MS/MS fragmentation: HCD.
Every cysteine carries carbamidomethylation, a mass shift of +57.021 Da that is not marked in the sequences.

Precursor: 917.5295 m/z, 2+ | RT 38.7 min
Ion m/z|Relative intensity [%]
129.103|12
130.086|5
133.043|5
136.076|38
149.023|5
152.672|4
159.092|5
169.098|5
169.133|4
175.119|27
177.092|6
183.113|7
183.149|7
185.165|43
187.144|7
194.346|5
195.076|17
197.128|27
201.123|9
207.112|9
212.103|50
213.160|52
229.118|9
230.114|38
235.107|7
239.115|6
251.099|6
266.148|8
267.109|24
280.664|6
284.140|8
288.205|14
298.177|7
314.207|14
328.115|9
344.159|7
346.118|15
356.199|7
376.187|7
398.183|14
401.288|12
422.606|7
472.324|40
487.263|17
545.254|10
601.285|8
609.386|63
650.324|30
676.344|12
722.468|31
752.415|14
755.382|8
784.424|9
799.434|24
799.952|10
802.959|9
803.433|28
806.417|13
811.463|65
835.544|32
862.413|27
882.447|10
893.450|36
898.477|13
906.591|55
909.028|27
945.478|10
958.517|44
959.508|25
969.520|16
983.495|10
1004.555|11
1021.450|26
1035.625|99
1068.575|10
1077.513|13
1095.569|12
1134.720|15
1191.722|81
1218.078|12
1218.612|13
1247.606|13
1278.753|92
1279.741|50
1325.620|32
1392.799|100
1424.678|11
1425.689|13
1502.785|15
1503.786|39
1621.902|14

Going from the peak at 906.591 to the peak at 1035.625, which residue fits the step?
Delta = 129.034; match: glutamate (E) (residue mass 129.043).

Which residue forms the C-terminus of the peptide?
R (arginine).

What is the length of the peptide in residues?
17 residues.

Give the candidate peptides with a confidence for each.
LVTQNSGVEALIHAILR
Match probability: 99%

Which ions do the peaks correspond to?
y(1) = 175.119; int. VT-H2O = 183.113; a(2) = 185.165; int. VT = 201.123; int. TQ-H2O = 212.103; b(2) = 213.160; int. VE = 229.118; int. TQ = 230.114; y(2) = 288.205; b(3) = 314.207; int. TQN = 344.159; y(3) = 401.288; y(4) = 472.324; y(5) = 609.386; y(6) = 722.468; y(14)-NH3++ = 752.415; b(8) = 799.434; y(15)++ = 811.463; y(7) = 835.544; y(8) = 906.591; p-NH3++ = 909.028; y(9) = 1035.625; b(11)-NH3 = 1095.569; y(11) = 1191.722; y(12) = 1278.753; y(13) = 1392.799; y(15) = 1621.902